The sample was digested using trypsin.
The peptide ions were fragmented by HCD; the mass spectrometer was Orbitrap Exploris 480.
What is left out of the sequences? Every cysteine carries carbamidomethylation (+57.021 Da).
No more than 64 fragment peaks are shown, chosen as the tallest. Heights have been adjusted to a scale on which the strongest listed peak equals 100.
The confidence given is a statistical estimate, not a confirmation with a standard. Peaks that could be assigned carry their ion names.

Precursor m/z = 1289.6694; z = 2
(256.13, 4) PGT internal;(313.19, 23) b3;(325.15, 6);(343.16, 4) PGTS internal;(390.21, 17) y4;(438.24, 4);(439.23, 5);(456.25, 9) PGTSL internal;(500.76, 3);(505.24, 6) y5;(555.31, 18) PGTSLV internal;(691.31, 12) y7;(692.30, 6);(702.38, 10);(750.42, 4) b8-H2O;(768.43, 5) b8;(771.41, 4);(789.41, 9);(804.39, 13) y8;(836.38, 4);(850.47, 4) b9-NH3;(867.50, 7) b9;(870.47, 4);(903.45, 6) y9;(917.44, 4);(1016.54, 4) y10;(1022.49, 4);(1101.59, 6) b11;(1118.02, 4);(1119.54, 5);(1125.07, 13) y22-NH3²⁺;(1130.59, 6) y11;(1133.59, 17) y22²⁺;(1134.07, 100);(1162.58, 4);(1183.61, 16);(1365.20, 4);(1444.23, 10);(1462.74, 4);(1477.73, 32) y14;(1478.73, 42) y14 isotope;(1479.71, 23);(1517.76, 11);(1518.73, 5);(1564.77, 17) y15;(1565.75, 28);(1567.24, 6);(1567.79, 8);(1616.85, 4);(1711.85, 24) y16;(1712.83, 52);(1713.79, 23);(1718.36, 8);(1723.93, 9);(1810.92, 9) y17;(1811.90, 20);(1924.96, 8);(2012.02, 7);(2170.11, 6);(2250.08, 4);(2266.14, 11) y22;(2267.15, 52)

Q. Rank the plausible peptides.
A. NVVPGTSLVFSPSYNLVLGEN[+0.9840]GTGR
Estimated confidence: 90%
Next best: -

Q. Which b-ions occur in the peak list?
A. b3, b8, b9 and b11.

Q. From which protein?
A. Uncharacterized protein (MXAN_6198, Q1CZ44), residues 54 to 78.

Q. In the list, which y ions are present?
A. y4, y5, y7, y8, y9, y10, y11, y14, y15, y16, y17 and y22.